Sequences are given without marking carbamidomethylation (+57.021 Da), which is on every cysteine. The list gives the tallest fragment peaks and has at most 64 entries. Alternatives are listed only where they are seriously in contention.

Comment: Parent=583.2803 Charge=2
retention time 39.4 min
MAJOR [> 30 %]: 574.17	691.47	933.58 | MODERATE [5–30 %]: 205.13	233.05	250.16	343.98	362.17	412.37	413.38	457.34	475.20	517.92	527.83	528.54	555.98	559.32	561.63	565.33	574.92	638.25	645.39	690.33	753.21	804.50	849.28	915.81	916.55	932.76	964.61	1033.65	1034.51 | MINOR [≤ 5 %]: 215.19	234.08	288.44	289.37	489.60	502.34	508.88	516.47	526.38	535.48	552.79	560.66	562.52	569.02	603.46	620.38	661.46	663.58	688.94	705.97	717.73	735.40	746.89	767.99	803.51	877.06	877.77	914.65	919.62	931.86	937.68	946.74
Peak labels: 250.16 = y2 +PK(+6), 413.38 = y3 +Y, 691.47 = y5 +YD, 804.50 = y6 +L, 933.58 = y7 +E, 1034.51 = y8 +T, 517.92 = y8^2, 233.05 = b2 +MT, 362.17 = b3 +E, 475.20 = b4 +L, 638.25 = b5 +Y, 753.21 = b6 +D, 215.19 = b2-H2O, 343.98 = b3-H2O, 457.34 = b4-H2O, 620.38 = b5-H2O, 735.40 = b6-H2O, 205.13 = a2, 574.17 = precursor-H2O^2
Likeliest peptide: MTELYDYPK(+6)
Match confidence: 99%
Formula: C47[13C]6H78N10O17S | Calculated monoisotopic mass: 1164.5468 Da | Precursor error: -0.7 ppm | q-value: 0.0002 | Protein: Prolyl endopeptidase (Prep, Q9QUR6) | Residues: 67-75 | Organism: Mus musculus | Measured neutral mass: 1164.546 Da | Order taken from the database: P8-K9

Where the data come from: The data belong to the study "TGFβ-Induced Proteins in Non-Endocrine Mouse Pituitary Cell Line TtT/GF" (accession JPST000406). Source species: Mus musculus. TtT/GF cells SILAC-labelled (light Arg/Lys vs 13C6 Arg/Lys); vehicle (light) mixed with TGFβ or SB431542 (heavy) samples; proteins fractionated into about 24 fractions; LC-MS/MS on LTQ Orbitrap. Sample details: strain: TtT/GF; material: cultured cells; silac mix: vehicle (light) and SB431542 TGFβ receptor I inhibitor (heavy); fraction: fraction 4. The protein sample was treated with trypsin for digestion. The spectra were recorded on LTQ Orbitrap. Expect fragment mass errors of up to 0.5 m/z.